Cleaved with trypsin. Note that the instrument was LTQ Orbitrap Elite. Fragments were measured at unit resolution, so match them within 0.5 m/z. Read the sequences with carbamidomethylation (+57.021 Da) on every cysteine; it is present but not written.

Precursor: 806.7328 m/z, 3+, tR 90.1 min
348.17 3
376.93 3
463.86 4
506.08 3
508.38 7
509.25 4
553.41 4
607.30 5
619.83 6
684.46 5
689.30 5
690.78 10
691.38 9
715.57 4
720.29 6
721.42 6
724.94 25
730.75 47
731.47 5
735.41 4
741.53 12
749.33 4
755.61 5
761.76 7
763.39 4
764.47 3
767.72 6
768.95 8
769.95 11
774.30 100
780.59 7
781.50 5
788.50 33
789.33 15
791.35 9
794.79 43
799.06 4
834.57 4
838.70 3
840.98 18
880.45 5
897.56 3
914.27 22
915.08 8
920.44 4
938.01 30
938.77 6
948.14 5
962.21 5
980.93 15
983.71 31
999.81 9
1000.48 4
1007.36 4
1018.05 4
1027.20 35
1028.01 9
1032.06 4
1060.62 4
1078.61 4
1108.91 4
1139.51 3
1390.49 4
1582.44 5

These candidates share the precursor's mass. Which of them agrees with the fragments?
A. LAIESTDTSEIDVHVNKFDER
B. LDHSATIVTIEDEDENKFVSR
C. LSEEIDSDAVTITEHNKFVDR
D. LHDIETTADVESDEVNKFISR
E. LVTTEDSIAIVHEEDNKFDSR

LDHSATIVTIEDEDENKFVSR, labeled B. b and y ions that find a matching peak: 5 for A, 13 for B, 3 for C, 4 for D and 9 for E.

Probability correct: 99%
Marked peaks:
508.38	y4
619.83	y10^2
684.46	y11^2
791.35	y13^2
840.98	y14^2
897.56	y15^2
948.14	y16^2
983.71	y17^2
1027.20	y18^2
730.75	y19^3
724.94	y19-H2O^3
348.17	b3-H2O
607.30	b6-H2O
720.29	b7-H2O
920.44	b9-H2O